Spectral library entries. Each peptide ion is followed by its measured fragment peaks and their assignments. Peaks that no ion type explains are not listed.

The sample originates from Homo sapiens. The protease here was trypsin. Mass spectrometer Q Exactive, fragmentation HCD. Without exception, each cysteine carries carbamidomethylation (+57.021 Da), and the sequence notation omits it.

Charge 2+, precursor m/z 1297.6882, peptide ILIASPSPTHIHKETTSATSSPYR
MZ = 185.09, relInt = 3.8, id = int SP
MZ = 185.13, relInt = 2.4, id = int IA
MZ = 199.18, relInt = 24.8, id = a2
MZ = 227.18, relInt = 58.8, id = b2
MZ = 251.15, relInt = 3.2, id = int HI
MZ = 254.15, relInt = 13.0, id = int IAS-H2O
MZ = 266.16, relInt = 6.1, id = int HK
MZ = 272.16, relInt = 13.4, id = int IAS
MZ = 298.21, relInt = 6.5, id = int LIA
MZ = 336.17, relInt = 3.2, id = int PTH
MZ = 340.26, relInt = 19.9, id = b3
MZ = 385.24, relInt = 10.2, id = int LIAS
MZ = 411.30, relInt = 11.8, id = b4
MZ = 418.21, relInt = 14.7, id = y3-NH3
MZ = 435.24, relInt = 16.1, id = y3
MZ = 449.25, relInt = 4.4, id = int PTHI
MZ = 505.24, relInt = 3.9, id = y4-NH3
MZ = 520.25, relInt = 13.7, id = int PSPTH
MZ = 522.27, relInt = 3.8, id = y4
MZ = 609.30, relInt = 6.4, id = y5
MZ = 633.34, relInt = 12.1, id = int PSPTHI
MZ = 710.35, relInt = 5.6, id = y6
MZ = 781.39, relInt = 5.3, id = y7
MZ = 868.41, relInt = 11.2, id = y8
MZ = 947.97, relInt = 11.6, id = y17-H2O^2
MZ = 956.98, relInt = 34.0, id = y17^2
MZ = 969.47, relInt = 13.2, id = y9
MZ = 989.57, relInt = 15.6, id = a10
MZ = 1000.51, relInt = 4.3, id = y18^2
MZ = 1017.57, relInt = 29.6, id = b10
MZ = 1040.02, relInt = 9.8, id = y19-H2O^2
MZ = 1040.52, relInt = 18.1, id = y19-NH3^2
MZ = 1049.02, relInt = 55.7, id = y19^2
MZ = 1070.52, relInt = 27.2, id = y10
MZ = 1092.54, relInt = 32.8, id = y20^2
MZ = 1102.67, relInt = 15.3, id = a11
MZ = 1119.04, relInt = 5.2, id = y21-H2O^2
MZ = 1128.05, relInt = 19.4, id = y21^2
MZ = 1130.66, relInt = 14.5, id = b11
MZ = 1175.58, relInt = 5.7, id = y22-H2O^2
MZ = 1184.60, relInt = 23.7, id = y22^2
MZ = 1199.56, relInt = 42.6, id = y11
MZ = 1267.71, relInt = 16.8, id = b12
MZ = 1288.69, relInt = 34.7, id = parent-H2O^2
MZ = 1327.66, relInt = 47.2, id = y12
MZ = 1395.80, relInt = 4.9, id = b13
MZ = 1446.71, relInt = 6.1, id = y13-H2O
MZ = 1464.71, relInt = 100.0, id = y13
MZ = 1577.79, relInt = 41.7, id = y14
MZ = 1912.96, relInt = 21.9, id = y17
MZ = 1999.98, relInt = 12.7, id = y18
MZ = 2097.06, relInt = 52.5, id = y19
MZ = 2184.08, relInt = 20.0, id = y20
MZ = 2255.11, relInt = 5.8, id = y21
Chance of being right: 0.99

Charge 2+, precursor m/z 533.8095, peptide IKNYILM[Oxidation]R
MZ = 84.08, relInt = 94.1, id = imm. K-NH3
MZ = 86.10, relInt = 100.0, id = imm. L/I
MZ = 87.06, relInt = 4.1, id = imm. N
MZ = 101.11, relInt = 7.2, id = imm. K
MZ = 112.09, relInt = 6.6, id = imm. R-NH3
MZ = 136.08, relInt = 21.5, id = imm. Y
MZ = 158.09, relInt = 7.0, id = y1-NH3
MZ = 175.12, relInt = 43.2, id = y1
MZ = 225.16, relInt = 3.4, id = b2-NH3
MZ = 242.19, relInt = 7.2, id = b2
MZ = 356.19, relInt = 4.0, id = y5^2
MZ = 356.23, relInt = 3.5, id = b3
MZ = 371.24, relInt = 7.3, id = y3-CH4SO
MZ = 418.21, relInt = 2.7, id = y3-NH3
MZ = 435.24, relInt = 6.3, id = y3
MZ = 445.27, relInt = 5.2, id = y7-CH4SO^2
MZ = 445.77, relInt = 5.8, id = y7-CH4SO^2 13C
MZ = 477.27, relInt = 4.3, id = y7^2
MZ = 484.33, relInt = 8.7, id = y4-CH4SO
MZ = 548.32, relInt = 4.7, id = y4
MZ = 647.39, relInt = 18.7, id = y5-CH4SO
MZ = 711.39, relInt = 4.7, id = y5
MZ = 761.43, relInt = 55.0, id = y6-CH4SO
MZ = 825.43, relInt = 11.6, id = y6
MZ = 889.53, relInt = 5.1, id = y7-CH4SO
Chance of being right: 0.99